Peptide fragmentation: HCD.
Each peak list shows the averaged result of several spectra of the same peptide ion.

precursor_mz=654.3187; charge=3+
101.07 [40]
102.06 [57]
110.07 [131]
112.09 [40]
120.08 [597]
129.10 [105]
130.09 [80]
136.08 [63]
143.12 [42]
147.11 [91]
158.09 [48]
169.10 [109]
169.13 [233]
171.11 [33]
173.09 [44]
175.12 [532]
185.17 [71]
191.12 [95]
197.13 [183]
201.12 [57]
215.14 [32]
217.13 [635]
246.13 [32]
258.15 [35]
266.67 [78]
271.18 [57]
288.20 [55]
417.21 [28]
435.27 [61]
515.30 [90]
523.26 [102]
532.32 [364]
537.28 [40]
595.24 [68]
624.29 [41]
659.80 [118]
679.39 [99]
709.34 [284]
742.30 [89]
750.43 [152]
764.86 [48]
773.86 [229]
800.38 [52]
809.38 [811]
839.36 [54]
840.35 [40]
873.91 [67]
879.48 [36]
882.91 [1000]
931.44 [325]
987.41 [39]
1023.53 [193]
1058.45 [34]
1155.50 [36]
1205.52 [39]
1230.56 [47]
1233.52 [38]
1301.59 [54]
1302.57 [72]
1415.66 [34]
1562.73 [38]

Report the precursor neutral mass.
1959.934 Da. Working: subtract the proton mass 1.00728 from the m/z, then multiply by 3.

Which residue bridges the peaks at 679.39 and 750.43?
gap=71.04; residue=alanine (A); residue mass=71.04

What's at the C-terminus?
Arginine (R).

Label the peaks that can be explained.
175.12 y1 +R; 288.20 y2 +L; 435.27 y3 +F; 532.32 y4 +P; 266.67 y4(2+); 679.39 y5 +F; 750.43 y6 +A; 879.48 y7 +E; 1023.53 y9 +GS; 624.29 y11(2+) +SD[Cation:Na]; 659.80 y12(2+) +A; 709.34 y13(2+) +V; 773.86 y14(2+) +E; 809.38 y15(2+) +A; 882.91 y16(2+) +F; 931.44 y17(2+) +P; 197.13 b2 +VP; 158.09 y1-NH3; 271.18 y2-NH3; 515.30 y4-NH3; 764.86 y14-H2O(2+); 800.38 y15-H2O(2+); 873.91 y16-H2O(2+); 169.13 a2; 143.12 internal VA-CO; 171.11 internal VA; 258.15 internal VAS; 102.06 imm(E); 112.09 imm(R-NH3); 120.08 imm(F)

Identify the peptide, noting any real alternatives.
VPFAEVASDGSEAFPFLR with a sodium ion in place of a proton (+21.982 Da) (unlocalised)
Confidence: 99%

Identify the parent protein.
N-methyl-L-tryptophan oxidase (solA, P40874), residues 276 to 293.

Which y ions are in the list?
y1, y2, y3, y4, y5, y6, y7, y9, y11, y12, y13, y14, y15, y16 and y17.